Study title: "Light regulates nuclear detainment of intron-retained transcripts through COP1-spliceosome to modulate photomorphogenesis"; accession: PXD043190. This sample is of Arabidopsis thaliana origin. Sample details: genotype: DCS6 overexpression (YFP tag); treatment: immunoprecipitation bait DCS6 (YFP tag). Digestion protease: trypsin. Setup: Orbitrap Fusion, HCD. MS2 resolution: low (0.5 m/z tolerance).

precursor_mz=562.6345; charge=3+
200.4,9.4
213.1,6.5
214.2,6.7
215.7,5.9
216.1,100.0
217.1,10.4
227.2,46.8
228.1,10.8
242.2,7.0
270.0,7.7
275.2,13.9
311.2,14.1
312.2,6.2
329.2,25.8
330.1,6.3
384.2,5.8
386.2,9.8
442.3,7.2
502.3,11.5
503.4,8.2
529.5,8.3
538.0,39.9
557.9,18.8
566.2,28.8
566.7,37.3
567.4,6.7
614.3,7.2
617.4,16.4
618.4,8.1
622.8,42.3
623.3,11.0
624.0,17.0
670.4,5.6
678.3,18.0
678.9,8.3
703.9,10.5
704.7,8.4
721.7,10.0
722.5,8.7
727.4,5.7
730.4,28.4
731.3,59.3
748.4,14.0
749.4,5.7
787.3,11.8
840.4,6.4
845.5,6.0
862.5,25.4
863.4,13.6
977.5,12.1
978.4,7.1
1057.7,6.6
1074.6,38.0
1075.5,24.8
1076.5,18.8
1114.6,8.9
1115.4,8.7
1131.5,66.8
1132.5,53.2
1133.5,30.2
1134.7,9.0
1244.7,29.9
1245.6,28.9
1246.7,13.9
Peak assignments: 275.2 (y(2) +KK), 502.3 (y(4) +NL), 617.4 (y(5) +D), 748.4 (y(6) +M), 862.5 (y(7) +N), 977.5 (y(8) +D), 1074.6 (y(9) +P), 538.0 (y(9)++), 1131.5 (y(10) +G), 566.7 (y(10)++), 1244.7 (y(11) +L), 622.8 (y(11)++), 787.3 (y(14)++ +ISQ), 227.2 (b(2) +II), 442.3 (b(4) +SQ), 845.5 (y(7)-NH3), 730.4 (y(13)++ or y(6)-H2O), 618.4 (y(5) iso1), 749.4 (y(6) iso1), 863.4 (y(7) iso1), 978.4 (y(8) iso1), 1075.5 (y(9) iso1), 1132.5 (y(10) iso1), 1245.6 (y(11) iso1)
Suggested sequence: IISQLGPDNMDNLKK - near certain, 99%
Calculated monoisotopic mass: 1684.8818 Da; Precursor error: -0.1 ppm; Bonds covered: 11 of 14; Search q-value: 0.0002; Order taken from the database: S3-Q4, N12-L13